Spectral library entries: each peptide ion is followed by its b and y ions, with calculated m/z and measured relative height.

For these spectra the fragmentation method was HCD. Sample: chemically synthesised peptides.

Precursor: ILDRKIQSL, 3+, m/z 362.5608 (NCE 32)
(132.102,100) <y1>; (219.134,87) <y2>; (227.175,10) <b2>
(313.703,19) <b5++>; (347.193,14) <y3>; (370.245,7) <b6++>
(372.740,21) <y6++>; (430.253,70) <y7++>; (477.790,20) <b8++>
(486.795,89) <y8++>; (626.398,52) <b5>; (744.473,6) <y6>
(859.500,34) <y7>

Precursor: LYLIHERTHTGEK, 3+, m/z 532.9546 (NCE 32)
(147.113,17) <y1>; (276.155,5) <y2>; (277.155,28) <b2>
(333.177,6) <y3>; (390.239,7) <b3>; (434.225,8) <y4>
(479.241,6) <y8++>; (547.771,53) <y9++>; (604.313,32) <y10++>
(660.855,100) <y11++>; (661.354,67) <b11++>; (672.331,5) <y6>
(742.386,63) <y12++>; (957.475,6) <y8>; (1094.534,6) <y9>

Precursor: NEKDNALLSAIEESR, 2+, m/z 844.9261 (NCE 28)
(175.119,6) <y1>; (244.093,14) <b2>; (262.151,20) <y2>
(372.188,7) <b3>; (391.194,13) <y3>; (487.215,26) <b4>
(520.236,22) <y4>; (601.258,12) <b5>; (633.320,18) <y5>
(672.295,19) <b6>; (704.357,26) <y6>; (723.383,82) <y13++>
(785.379,19) <b7>; (787.905,13) <y14++>; (791.389,95) <y7>
(898.463,18) <b8>; (904.473,100) <y8>; (985.495,5) <b9>
(1017.557,72) <y9>; (1056.532,4) <b10>; (1088.595,34) <y10>
(1169.616,4) <b11>; (1202.638,49) <y11>; (1298.659,1) <b12>
(1317.664,81) <y12>; (1427.701,4) <b13>; (1445.759,13) <y13>

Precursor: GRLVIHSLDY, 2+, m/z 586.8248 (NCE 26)
(182.081,3) <y1>; (214.130,1) <b2>; (297.108,13) <y2>
(338.716,16) <b6++>; (382.232,43) <b7++>; (410.192,2) <y3>
(426.282,5) <b4>; (438.774,21) <b8++>; (496.288,100) <b9++>
(497.224,4) <y4>; (539.366,14) <b5>; (634.283,7) <y5>
(676.425,12) <b6>; (747.367,2) <y6>; (763.457,3) <b7>
(876.541,1) <b8>

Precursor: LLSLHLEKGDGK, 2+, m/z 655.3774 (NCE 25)
(147.113,17) <y1>; (204.134,65) <y2>; (227.175,26) <b2>
(314.207,23) <b3>; (319.161,3) <y3>; (376.183,19) <y4>
(427.292,3) <b4>; (442.235,25) <y8++>; (498.777,16) <y9++>
(504.278,20) <y5>; (542.293,100) <y10++>; (553.814,7) <b10++>
(564.350,21) <b5>; (582.325,4) <b11++>; (598.835,34) <y11++>
(633.320,28) <y6>; (677.434,17) <b6>; (746.404,39) <y7>
(806.477,15) <b7>; (883.463,57) <y8>; (934.572,9) <b8>
(991.594,3) <b9>; (996.547,10) <y9>; (1083.579,44) <y10>
(1106.620,55) <b10>; (1163.642,5) <b11>

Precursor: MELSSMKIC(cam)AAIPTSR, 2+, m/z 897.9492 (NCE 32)
(175.119,20) <y1>; (261.090,54) <b2>; (374.174,18) <b3>
(460.251,88) <y4>; (461.206,3) <b4>; (548.238,5) <b5>
(558.813,11) <y10++>; (573.336,17) <y5>; (624.334,3) <y11++>
(644.373,17) <y6>; (667.850,8) <y12++>; (679.279,5) <b6>
(711.366,14) <y13++>; (715.410,24) <y7>; (767.908,23) <y14++>
(807.374,8) <b7>; (832.429,9) <y15++>; (875.440,100) <y8>
(920.458,17) <b8>; (988.524,93) <y9>; (1080.489,5) <b9>
(1116.619,60) <y10>; (1151.526,5) <b10>; (1222.563,7) <b11>
(1247.660,27) <y11>; (1334.692,24) <y12>; (1335.647,12) <b12>
(1421.724,27) <y13>; (1534.808,6) <y14>

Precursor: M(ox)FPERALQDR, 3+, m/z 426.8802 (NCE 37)
(175.119,95) <y1>; (290.146,8) <y2>; (379.717,24) <y6++>
(418.204,16) <y3>; (444.238,26) <y7++>; (492.765,100) <y8++>
(531.289,15) <y4>; (566.299,14) <y9++>; (602.326,33) <y5>

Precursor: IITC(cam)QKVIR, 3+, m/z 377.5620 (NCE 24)
(175.119,5) <y1>; (227.175,6) <b2>; (288.203,3) <y2>
(387.271,5) <y3>; (402.231,12) <y6++>; (452.755,100) <y7++>
(509.297,51) <y8++>; (515.366,5) <y4>; (643.425,13) <y5>
(803.456,5) <y6>

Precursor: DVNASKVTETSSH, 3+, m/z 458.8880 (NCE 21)
(156.077,4) <y1>; (215.103,15) <b2>; (329.146,3) <b3>
(330.141,2) <y3>; (331.143,2) <y6++>; (400.183,1) <b4>
(431.188,4) <y4>; (444.725,2) <y8++>; (488.241,9) <y9++>
(523.759,14) <y10++>; (560.231,3) <y5>; (580.781,100) <y11++>
(661.279,4) <y6>; (714.378,1) <b7>; (760.347,3) <y7>

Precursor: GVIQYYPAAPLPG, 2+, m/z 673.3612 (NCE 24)
(173.092,100) <y2>; (270.181,3) <b3>; (286.176,2) <y3>
(383.229,14) <y4>; (398.240,3) <b4>; (454.266,4) <y5>
(561.303,8) <b5>; (622.356,33) <y7>; (724.366,18) <b6>
(785.419,9) <y8>; (821.419,1) <b7>; (892.456,3) <b8>
(948.483,3) <y9>; (963.493,21) <b9>; (1060.546,2) <b10>
(1076.541,2) <y10>; (1173.630,24) <b11>